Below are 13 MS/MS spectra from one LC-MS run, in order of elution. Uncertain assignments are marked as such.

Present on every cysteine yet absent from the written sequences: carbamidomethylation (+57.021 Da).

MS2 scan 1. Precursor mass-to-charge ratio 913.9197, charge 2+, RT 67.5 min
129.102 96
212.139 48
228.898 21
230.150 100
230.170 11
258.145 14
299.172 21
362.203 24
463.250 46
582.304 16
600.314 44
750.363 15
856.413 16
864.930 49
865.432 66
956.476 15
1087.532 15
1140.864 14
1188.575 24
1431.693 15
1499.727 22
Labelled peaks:
* 362.20 = y3+
* 463.25 = y4+
* 600.31 = y5+
* 956.48 = y8+
* 1087.53 = y9+
* 1188.58 = y10+
* 230.15 = b2+
* 129.10 = y1-H2O+
* 258.15 = y2-NH3+
* 582.30 = y5-H2O+
* 1499.73 = y13-H3PO4+
* 750.36 = y13-H3PO4++
* 212.14 = b2-H2O+
* 299.17 = b3-H3PO4+
* 864.93 = precursor-H3PO4++
* 865.43 = precursor-H3PO4++ isotope
Likeliest peptide: TKS(+79.97)IETMNEIHTSQK
Probability: 98%
Could also be: none in contention
Theoretical neutral mass: 1825.8281 Da

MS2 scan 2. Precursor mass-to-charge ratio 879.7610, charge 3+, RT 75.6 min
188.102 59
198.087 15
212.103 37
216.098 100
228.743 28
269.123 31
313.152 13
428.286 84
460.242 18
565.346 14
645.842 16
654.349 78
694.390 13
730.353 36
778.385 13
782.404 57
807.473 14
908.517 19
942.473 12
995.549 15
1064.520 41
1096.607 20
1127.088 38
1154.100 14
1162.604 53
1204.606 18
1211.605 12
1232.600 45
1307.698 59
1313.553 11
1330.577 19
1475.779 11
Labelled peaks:
* 428.29 = y4+
* 565.35 = y5+
* 694.39 = y6+
* 807.47 = y7+
* 908.52 = y8+
* 995.55 = y9+
* 1096.61 = y10+
* 1307.70 = y12+
* 654.35 = y12++
* 1475.78 = y14+
* 1211.61 = y23++
* 216.10 = b2+
* 730.35 = b7+
* 1330.58 = b13+
* 645.84 = y12-NH3++
* 1127.09 = y22-H3PO4++
* 1162.60 = y23-H3PO4++
* 198.09 = b2-H2O+
* 269.12 = b3-H2O+
* 1064.52 = b11-H3PO4+
* 1232.60 = b13-H3PO4+
* 1313.55 = b13-NH3+
* 188.10 = a2+
* 212.10 = internal PN
* 313.15 = internal PNT
Likeliest peptide: NTAGTERPPAS(+79.97)PAPNTSTIEHPLAK
Probability: 98%
Could also be: none in contention
Theoretical neutral mass: 2636.2596 Da

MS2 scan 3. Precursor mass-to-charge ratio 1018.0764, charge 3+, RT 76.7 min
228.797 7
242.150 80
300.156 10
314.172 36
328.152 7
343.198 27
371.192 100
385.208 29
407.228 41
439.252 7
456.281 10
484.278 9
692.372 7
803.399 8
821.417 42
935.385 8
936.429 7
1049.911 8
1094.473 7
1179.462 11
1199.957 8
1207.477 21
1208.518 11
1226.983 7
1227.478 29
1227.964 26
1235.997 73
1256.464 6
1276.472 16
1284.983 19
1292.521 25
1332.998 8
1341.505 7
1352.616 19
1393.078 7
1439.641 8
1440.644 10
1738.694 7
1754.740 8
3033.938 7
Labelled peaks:
* 407.23 = y3+
* 692.37 = y5+
* 821.42 = y6+
* 1352.62 = y12+
* 1439.64 = y13+
* 1227.96 = y22++
* 1256.46 = y23++
* 1284.98 = y24++
* 1341.51 = y25++
* 242.15 = b3+
* 371.19 = b4+
* 484.28 = b5+
* 803.40 = y6-H2O+
* 1754.74 = y16-H3PO4+
* 935.39 = y17-H3PO4++
* 1049.91 = y19-H3PO4++
* 1207.48 = y23-H3PO4++
* 1236.00 = y24-H3PO4++
* 1276.47 = y24-NH3++
* 1292.52 = y25-H3PO4++
* 1333.00 = y25-NH3++
* 343.20 = a4+
* 456.28 = a5+
* 300.16 = internal VAE
* 314.17 = internal AEL
* 1440.64 = y13+ isotope
Likeliest peptide: AVAELGGGNSNDDDS(+79.97)MSGSNSADEREPYK
Probability: 85%
Could also be: AVAELGGGNSNDDDSMS(+79.97)GSNSADEREPYK, probability 10%
Theoretical neutral mass: 3051.2037 Da

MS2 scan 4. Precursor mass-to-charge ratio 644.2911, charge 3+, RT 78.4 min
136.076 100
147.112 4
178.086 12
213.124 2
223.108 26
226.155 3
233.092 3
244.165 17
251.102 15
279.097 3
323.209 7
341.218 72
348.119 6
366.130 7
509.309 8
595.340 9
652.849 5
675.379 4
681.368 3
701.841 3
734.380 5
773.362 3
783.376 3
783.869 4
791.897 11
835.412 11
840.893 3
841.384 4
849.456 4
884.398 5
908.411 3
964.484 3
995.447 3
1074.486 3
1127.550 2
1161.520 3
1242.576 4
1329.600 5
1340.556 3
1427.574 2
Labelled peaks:
* 147.11 = y1+
* 244.17 = y2+
* 341.22 = y3+
* 509.31 = y5+
* 773.36 = y7+
* 701.84 = y13++
* 783.38 = y14++
* 840.89 = y15++
* 884.40 = y16++
* 251.10 = b2+
* 366.13 = b3+
* 226.16 = y2-H2O+
* 323.21 = y3-H2O+
* 675.38 = y7-H3PO4+
* 595.34 = y12-H3PO4++
* 652.85 = y13-H3PO4++
* 734.38 = y14-H3PO4++
* 791.90 = y15-H3PO4++
* 835.41 = y16-H3PO4++
* 233.09 = b2-H2O+
* 348.12 = b3-H2O+
* 223.11 = a2+
* 279.10 = internal DY
* 136.08 = immonium Y
Likeliest peptide: YSDYDGTSRLPS(+79.97)PAPPK
Probability: 98%
Could also be: none in contention
Theoretical neutral mass: 1929.8510 Da

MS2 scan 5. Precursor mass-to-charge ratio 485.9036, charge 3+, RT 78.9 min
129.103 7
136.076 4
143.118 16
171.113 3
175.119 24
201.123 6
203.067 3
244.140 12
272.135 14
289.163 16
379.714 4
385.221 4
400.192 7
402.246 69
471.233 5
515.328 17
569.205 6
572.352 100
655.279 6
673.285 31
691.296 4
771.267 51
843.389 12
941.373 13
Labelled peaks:
* 175.12 = y1+
* 289.16 = y2+
* 402.25 = y3+
* 515.33 = y4+
* 572.35 = y5+
* 244.14 = b2+
* 569.21 = b5+
* 771.27 = b7+
* 941.37 = b9+
* 272.14 = y2-NH3+
* 385.22 = y3-NH3+
* 400.19 = b4-H3PO4+
* 471.23 = b5-H3PO4+
* 673.29 = b7-H3PO4+
* 843.39 = b9-H3PO4+
* 143.12 = internal LG-CO
* 171.11 = internal LG
* 203.07 = internal SD
Likeliest peptide: RSS(+79.97)SASDLGIINR
Probability: 60%
Could also be: RSSS(+79.97)ASDLGIINR, probability 30%; RS(+79.97)SSASDLGIINR, probability 10%

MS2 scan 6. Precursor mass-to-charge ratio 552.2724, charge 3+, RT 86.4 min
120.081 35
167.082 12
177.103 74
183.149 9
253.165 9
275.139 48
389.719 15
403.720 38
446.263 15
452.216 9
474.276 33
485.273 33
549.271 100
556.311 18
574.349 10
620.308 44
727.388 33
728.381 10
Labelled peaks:
* 452.22 = y4+
* 549.27 = y5+
* 275.14 = y5++
* 620.31 = y6+
* 474.28 = b4+
* 485.27 = y5-CH4SO+
* 556.31 = y6-CH4SO+
* 727.39 = b7-H3PO4+
* 177.10 = a2+
* 120.08 = immonium F
Likeliest peptide: GFLRPSS(+79.97)PLAPSM(+15.99)AK
Probability: 70%
Could also be: GFLRPS(+79.97)SPLAPSM(+15.99)AK, probability 15%

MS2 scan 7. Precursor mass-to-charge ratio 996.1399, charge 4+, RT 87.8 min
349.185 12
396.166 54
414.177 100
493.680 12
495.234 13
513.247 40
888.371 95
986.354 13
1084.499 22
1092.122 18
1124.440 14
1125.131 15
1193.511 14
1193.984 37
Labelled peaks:
* 349.19 = y3+
* 986.35 = y8+
* 493.68 = y8++
* 414.18 = b3+
* 513.25 = b4+
* 888.37 = y8-H3PO4+
* 1084.50 = y10-H3PO4+
* 396.17 = b3-H2O+
* 495.23 = b4-H2O+
Likeliest peptide: EHFVPDDEIDSEHMNESDKYASGS(+79.97)PVPS(+79.97)EEDSSR
Probability: 35%
Could also be: EHFVPDDEIDSEHMNESDKYAS(+79.97)GSPVPS(+79.97)EEDSSR, probability 10%; EHFVPDDEIDSEHMNESDKY(+79.97)ASGSPVPS(+79.97)EEDSSR, probability 5%; another sequence or form, probability 50%

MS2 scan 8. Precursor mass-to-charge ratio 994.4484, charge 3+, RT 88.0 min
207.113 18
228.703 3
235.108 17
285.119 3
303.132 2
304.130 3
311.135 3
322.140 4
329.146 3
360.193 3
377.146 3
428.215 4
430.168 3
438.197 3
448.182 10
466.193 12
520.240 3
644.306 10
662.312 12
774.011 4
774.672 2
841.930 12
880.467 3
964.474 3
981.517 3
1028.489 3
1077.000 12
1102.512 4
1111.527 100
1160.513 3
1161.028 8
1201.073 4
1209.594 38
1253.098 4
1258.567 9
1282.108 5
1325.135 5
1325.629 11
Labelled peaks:
* 880.47 = y8+
* 981.52 = y9+
* 841.93 = y15++
* 1028.49 = y18++
* 1160.51 = y20++
* 1258.57 = y22++
* 235.11 = b2+
* 322.14 = b3+
* 466.19 = b5+
* 662.31 = b7+
* 1111.53 = y20-H3PO4++
* 1209.59 = y22-H3PO4++
* 1253.10 = y23-H3PO4++
* 1325.14 = y25-H3PO4++
* 304.13 = b3-H2O+
* 448.18 = b5-H2O+
* 644.31 = b7-H2O+
* 207.11 = a2+
* 438.20 = a5+
* 303.13 = internal ASGS
* 329.15 = internal SGSP
* 1325.63 = y25-H3PO4++ isotope
Likeliest peptide: YASGSPVPS(+79.97)EEDSSREIETTTTTTVTR
Probability: 90%
Could also be: none in contention
Theoretical neutral mass: 2980.3186 Da

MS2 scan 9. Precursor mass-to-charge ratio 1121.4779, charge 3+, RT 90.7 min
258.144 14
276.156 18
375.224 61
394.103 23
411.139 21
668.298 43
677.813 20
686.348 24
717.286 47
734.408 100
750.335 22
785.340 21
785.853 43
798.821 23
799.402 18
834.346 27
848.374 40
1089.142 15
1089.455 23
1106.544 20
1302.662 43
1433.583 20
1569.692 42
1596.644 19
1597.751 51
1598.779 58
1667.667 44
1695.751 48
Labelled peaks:
* 276.16 = y2+
* 375.22 = y3+
* 734.41 = y6+
* 1106.54 = y9+
* 1302.66 = y11+
* 1695.75 = y14+
* 848.37 = y14++
* 411.14 = b3+
* 1089.46 = b9+
* 1433.58 = b12+
* 717.29 = b12++
* 1596.64 = b13+
* 798.82 = b13++
* 1667.67 = b14+
* 834.35 = b14++
* 258.14 = y2-H2O+
* 686.35 = y12-H3PO4++
* 1597.75 = y14-H3PO4+
* 799.40 = y14-H3PO4++
* 668.30 = b12-H3PO4++
* 1569.69 = b14-H3PO4+
* 785.34 = b14-H3PO4++
* 394.10 = internal PES(+79.97)
Likeliest peptide: SRS(+79.97)PSEHDISEQYAPES(+79.97)PVEQDPYVVEK
Probability: 65%
Could also be: SRSPS(+79.97)EHDISEQYAPES(+79.97)PVEQDPYVVEK, probability 10%; SRSPSEHDIS(+79.97)EQYAPES(+79.97)PVEQDPYVVEK, probability 5%; S(+79.97)RSPSEHDISEQYAPES(+79.97)PVEQDPYVVEK, probability 5%

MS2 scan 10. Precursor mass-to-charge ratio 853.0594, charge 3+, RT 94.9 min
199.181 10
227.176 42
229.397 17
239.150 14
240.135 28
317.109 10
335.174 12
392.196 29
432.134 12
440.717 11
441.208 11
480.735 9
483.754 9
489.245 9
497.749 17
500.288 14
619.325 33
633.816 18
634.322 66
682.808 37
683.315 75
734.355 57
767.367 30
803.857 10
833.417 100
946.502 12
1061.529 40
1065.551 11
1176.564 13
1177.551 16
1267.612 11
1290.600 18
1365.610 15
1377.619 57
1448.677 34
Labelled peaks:
* 335.17 = y3+
* 392.20 = y4+
* 619.33 = y6+
* 734.36 = y7+
* 833.42 = y8+
* 946.50 = y9+
* 1061.53 = y10+
* 1176.56 = y11+
* 1290.60 = y12+
* 1377.62 = y13+
* 1448.68 = y14+
* 239.15 = b2-H2O+
* 240.14 = b2-NH3+
* 317.11 = internal SND
* 432.13 = internal SNDD
Likeliest peptide: QKS(+79.97)KSDQNLASNDDIVDNLGGMK
Probability: 50%
Could also be: QKSKS(+79.97)DQNLASNDDIVDNLGGMK, probability 45%; QKSKSDQNLAS(+79.97)NDDIVDNLGGMK, probability 5%

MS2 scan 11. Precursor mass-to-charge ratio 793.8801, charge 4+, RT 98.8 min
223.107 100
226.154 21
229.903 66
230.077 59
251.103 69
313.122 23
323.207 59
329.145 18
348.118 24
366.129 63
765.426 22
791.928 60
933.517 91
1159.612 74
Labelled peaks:
* 765.43 = y6+
* 933.52 = y8+
* 1159.61 = y10+
* 791.93 = y14++
* 251.10 = b2+
* 366.13 = b3+
* 348.12 = b3-H2O+
* 223.11 = a2+
* 226.15 = internal PK
* 323.21 = internal PPK
Likeliest peptide: YSDYDGTSRLPS(+79.97)PAPPKTPEPAYTVLNR
Probability: 40%
Could also be: YSDYDGTS(+79.97)RLPSPAPPKTPEPAYTVLNR, probability 10%; YSDYDGT(+79.97)SRLPSPAPPKTPEPAYTVLNR, probability 5%; another sequence or form, probability 45%

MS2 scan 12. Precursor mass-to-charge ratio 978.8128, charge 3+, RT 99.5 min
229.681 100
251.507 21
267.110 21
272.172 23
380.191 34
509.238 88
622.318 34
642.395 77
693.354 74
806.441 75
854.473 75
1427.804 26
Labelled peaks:
* 642.40 = y6+
* 854.47 = y8+
* 380.19 = b3+
* 509.24 = b4+
* 622.32 = b5+
* 693.35 = b6+
* 806.44 = b7+
* 267.11 = internal EH
Likeliest peptide: LEHEIALPDEEPTAPRTT(+79.97)PDIPASVR
Probability: 65%
Could also be: LEHEIALPDEEPT(+79.97)APRTTPDIPASVR, probability 15%; LEHEIALPDEEPTAPRT(+79.97)TPDIPASVR, probability 10%

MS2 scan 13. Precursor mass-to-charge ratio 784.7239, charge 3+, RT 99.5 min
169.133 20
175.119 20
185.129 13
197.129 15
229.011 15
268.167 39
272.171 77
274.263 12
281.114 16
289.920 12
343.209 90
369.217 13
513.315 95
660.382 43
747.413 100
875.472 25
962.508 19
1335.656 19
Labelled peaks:
* 175.12 = y1+
* 272.17 = y2+
* 343.21 = y3+
* 513.32 = y5+
* 660.38 = y6+
* 747.41 = y7+
* 875.47 = y8+
* 962.51 = y9+
* 1335.66 = y13+
* 185.13 = b2+
* 169.13 = internal PV-CO
* 197.13 = internal PV
* 268.17 = internal APV
Likeliest peptide: IAPVATSS(+79.97)PIATSNSQSFGIAPR
Probability: 55%
Could also be: IAPVATS(+79.97)SPIATSNSQSFGIAPR, probability 15%; IAPVAT(+79.97)SSPIATSNSQSFGIAPR, probability 10%; another sequence or form, probability 20%

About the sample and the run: Sample organism: Caenorhabditis elegans. The sample: material: whole animals, neuronal proteins labelled by TurboID; genotype: pan-neuronal pkc-1(A160E) gain of function; pan-neuronal TurboID; time: young adult; extract: streptavidin-enriched proteins, phosphopeptides. Protein digestion was performed with trypsin. How were the spectra acquired? On Q Exactive HF, using HCD.